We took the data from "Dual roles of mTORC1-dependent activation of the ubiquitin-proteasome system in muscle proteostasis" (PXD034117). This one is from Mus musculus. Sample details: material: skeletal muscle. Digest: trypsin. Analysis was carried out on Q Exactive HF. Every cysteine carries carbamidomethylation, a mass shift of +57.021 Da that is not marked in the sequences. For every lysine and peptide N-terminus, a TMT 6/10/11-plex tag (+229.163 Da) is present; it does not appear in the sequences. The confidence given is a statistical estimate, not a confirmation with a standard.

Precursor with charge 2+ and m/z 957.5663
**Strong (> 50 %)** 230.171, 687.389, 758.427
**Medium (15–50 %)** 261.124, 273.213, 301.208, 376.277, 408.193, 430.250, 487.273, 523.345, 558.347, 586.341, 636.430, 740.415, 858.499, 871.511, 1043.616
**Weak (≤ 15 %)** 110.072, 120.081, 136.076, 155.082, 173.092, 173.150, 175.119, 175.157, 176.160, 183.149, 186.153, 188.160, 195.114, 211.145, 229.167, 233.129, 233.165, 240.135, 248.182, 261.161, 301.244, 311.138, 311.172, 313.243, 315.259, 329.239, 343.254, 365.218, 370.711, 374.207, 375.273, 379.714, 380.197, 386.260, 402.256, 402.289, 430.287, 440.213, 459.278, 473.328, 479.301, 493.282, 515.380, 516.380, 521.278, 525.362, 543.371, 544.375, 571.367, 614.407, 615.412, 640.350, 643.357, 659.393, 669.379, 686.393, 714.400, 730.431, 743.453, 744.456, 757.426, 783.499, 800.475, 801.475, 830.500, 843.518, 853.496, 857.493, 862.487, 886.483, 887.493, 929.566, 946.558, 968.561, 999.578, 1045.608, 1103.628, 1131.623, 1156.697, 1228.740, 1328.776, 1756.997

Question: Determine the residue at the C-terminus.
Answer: K, that is, lysine.

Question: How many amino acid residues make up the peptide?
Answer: 13 residues.

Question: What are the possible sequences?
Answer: AEGVTALPYFLFK
Match probability: 99%

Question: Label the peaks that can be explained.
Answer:
120.081 → immonium F
136.076 → immonium Y
155.082 → internal-TA-H2O
173.092 → internal-TA
183.149 → internal-LP-CO
211.145 → internal-LP
230.171 → intact tag
233.129 → internal-PY-CO
233.165 → internal-FL-CO
261.124 → internal-PY
261.161 → internal-FL
273.213 → a1
301.208 → b1
311.138 → internal-YF
374.207 → internal-LPY
376.277 → y1
402.256 → a2
408.193 → internal-PYF
430.250 → b2
459.278 → a3
487.273 → b3
521.278 → internal-LPYF
523.345 → y2
558.347 → a4
586.341 → b4
636.430 → y3
659.393 → a5
669.379 → b5-H2O
687.389 → b5
730.431 → a6
740.415 → b6-H2O
758.427 → b6
783.499 → y4
843.518 → a7
853.496 → b7-H2O
871.511 → b7
946.558 → y5
968.561 → b8
1043.616 → y6
1103.628 → a9
1131.623 → b9
1156.697 → y7
1328.776 → y9

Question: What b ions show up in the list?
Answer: b1, b2, b3, b4, b5, b6, b7, b8 and b9.

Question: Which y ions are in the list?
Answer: y1, y2, y3, y4, y5, y6, y7 and y9.

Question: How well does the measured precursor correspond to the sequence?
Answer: Since the calculated m/z is 957.5607, the error works out to +5.9 ppm.